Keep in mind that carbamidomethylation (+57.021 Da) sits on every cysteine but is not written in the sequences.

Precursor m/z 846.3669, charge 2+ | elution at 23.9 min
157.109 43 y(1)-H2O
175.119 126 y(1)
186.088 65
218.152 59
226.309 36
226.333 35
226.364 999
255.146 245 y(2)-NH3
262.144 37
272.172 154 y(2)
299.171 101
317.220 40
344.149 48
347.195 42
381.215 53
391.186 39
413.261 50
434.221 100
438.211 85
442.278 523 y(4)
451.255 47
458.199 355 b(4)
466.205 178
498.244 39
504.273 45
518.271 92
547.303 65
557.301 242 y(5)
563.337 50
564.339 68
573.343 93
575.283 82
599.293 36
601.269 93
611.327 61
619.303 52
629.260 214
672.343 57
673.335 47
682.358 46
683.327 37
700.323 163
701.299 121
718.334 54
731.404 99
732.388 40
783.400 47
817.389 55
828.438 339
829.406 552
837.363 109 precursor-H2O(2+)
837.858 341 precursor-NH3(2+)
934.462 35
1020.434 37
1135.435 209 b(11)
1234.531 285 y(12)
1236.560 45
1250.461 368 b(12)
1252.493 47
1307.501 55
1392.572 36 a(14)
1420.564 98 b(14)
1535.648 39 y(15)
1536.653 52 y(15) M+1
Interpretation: RGEDAGMSSEDDGLPR (0.99)
Elemental formula: C65H106N22O29S | Backbone bonds with an ion: 6 of 15 | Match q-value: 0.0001 | From protein: CRACD-like protein (CRACDL, Q6NV74) | Protein's organism: Homo sapiens | Precursor neutral mass: 1690.719 Da | Stretches of unproven order: G2-D4, A5-D11, G13-L14

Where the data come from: Taxon: Homo sapiens. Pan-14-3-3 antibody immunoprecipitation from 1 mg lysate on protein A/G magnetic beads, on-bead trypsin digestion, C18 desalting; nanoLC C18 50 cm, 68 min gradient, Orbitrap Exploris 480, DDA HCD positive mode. Digestion: trypsin. Instrument and fragmentation method: Orbitrap Exploris 480, HCD.